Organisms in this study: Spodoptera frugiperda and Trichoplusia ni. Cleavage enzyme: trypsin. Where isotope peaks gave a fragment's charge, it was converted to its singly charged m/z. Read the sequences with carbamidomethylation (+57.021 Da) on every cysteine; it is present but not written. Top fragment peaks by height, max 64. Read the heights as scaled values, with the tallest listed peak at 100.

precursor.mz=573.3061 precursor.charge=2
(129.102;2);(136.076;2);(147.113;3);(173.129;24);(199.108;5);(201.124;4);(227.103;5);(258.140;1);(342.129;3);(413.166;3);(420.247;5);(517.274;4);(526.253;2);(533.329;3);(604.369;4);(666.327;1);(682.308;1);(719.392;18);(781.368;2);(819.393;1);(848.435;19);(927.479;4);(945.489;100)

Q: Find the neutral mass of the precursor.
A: 1144.598 Da = 2 × (m/z − 1.00728).

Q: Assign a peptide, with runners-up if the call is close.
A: SLPEDAISSVK (99%)

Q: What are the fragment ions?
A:
y(1)	147.113
y(4)	420.247
y(5)	533.329
y(6)	604.369
y(7)	719.392
y(8)	848.435
y(9)	945.489
b(2)	201.124
y(1)-H2O	129.102
y(9)-H2O	927.479
a(2)	173.129
internal-PE-CO	199.108
internal-PE	227.103
internal-PED	342.129
internal-PEDA	413.166
internal-PEDAI	526.253

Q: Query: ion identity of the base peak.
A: The annotation at m/z 945.489 is y(9), which stands for the last 9 residues (PEDAISSVK), charge 1+.

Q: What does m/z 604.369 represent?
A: m/z: 604.369 | Ion: y(6) | Description: the last 6 residues (AISSVK), charge 1+

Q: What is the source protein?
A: Mitotic checkpoint protein BUB3 (LOC113506938, A0A7E5WXL3, Trichoplusia ni), residues 17 to 27.